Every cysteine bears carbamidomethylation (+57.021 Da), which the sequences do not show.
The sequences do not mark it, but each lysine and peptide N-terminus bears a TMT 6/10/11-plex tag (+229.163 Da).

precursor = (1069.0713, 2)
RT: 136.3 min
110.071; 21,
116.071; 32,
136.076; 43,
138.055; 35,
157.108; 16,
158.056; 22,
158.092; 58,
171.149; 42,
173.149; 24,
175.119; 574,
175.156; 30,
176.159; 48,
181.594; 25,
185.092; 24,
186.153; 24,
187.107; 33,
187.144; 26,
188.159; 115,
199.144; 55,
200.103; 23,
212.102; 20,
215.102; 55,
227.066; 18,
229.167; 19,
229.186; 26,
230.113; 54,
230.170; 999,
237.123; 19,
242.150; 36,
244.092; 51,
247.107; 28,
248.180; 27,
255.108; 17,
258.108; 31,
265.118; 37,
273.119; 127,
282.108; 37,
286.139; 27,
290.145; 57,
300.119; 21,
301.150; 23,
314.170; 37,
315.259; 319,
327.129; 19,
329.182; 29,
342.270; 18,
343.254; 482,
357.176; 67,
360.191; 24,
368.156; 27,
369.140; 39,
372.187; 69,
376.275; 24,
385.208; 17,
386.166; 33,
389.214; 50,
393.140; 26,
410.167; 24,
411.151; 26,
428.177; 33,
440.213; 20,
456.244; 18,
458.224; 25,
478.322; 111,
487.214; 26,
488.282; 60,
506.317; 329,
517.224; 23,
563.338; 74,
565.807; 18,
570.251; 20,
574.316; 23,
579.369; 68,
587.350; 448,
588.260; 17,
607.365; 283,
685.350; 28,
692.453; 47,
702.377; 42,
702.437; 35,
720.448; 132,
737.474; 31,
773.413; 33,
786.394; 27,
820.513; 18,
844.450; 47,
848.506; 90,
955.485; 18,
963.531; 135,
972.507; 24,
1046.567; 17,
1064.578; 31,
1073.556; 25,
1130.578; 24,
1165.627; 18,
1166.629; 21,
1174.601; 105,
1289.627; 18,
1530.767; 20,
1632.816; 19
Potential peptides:
1. LYTLQDTTQAADVVVDR | 99%
Modified residues: only the fixed ones
Elemental formula: C90[13C]4H154N23[15N]O32
Monoisotopic mass: 2136.1266 Da
Matched intensity: 83%
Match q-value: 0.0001
Measured neutral mass: 2136.128 Da
Residues whose order the peaks leave open: none
Ion assignments:
| m/z | ion |
|---|---|
| 136.08 | immonium Y |
| 157.11 | y1-18 |
| 158.09 | y1-17 |
| 171.15 | int VV-28 |
| 175.12 | y1 |
| 187.11 | int DV-28 |
| 199.14 | int VV |
| 200.10 | int QA |
| 212.10 | int TQ-18 |
| 215.10 | int DV |
| 230.11 | int TQ |
| 230.17 | tag ion |
| 237.12 | int YT-28 |
| 242.15 | int LQ |
| 244.09 | int QD |
| 247.11 | int YT-18 |
| 258.11 | int AAD |
| 265.12 | int YT |
| 273.12 | y2-17 |
| 286.14 | int ADV |
| 290.15 | y2 |
| 301.15 | int TQA |
| 314.17 | int DVV |
| 315.26 | a1 |
| 343.25 | b1 |
| 357.18 | int LQD |
| 372.19 | y3-17 |
| 385.21 | int ADVV |
| 386.17 | int QAAD |
| 389.21 | y3 |
| 458.22 | int TLQD |
| 478.32 | a2 |
| 488.28 | y4 |
| 506.32 | b2 |
| 579.37 | a3 |
| 587.35 | y5 |
| 607.37 | b3 |
| 685.35 | y6-17 |
| 692.45 | a4 |
| 702.38 | y6 |
| 702.44 | b4-18 |
| 720.45 | b4 |
| 773.41 | y7 |
| 820.51 | a5 |
| 844.45 | y8 |
| 848.51 | b5 |
| 955.49 | y9-17 |
| 963.53 | b6 |
| 972.51 | y9 |
| 1046.57 | b7-18 |
| 1064.58 | b7 |
| 1073.56 | y10 |
| 1165.63 | b8 |
| 1166.63 | b8 isotope |
| 1174.60 | y11 |
| 1289.63 | y12 |
| 1530.77 | y14 |
| 1632.82 | b13-17 |

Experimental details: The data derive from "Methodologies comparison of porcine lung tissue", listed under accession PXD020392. The material is from Sus scrofa domesticus. Sample details: material: lung tissue; tmt mix: control and hydrogen sulfide inhalation lung samples; fraction: fraction 4. Peptides were produced with trypsin as the protease. Tandem mass spectra were obtained on Orbitrap Fusion Lumos by means of HCD fragmentation.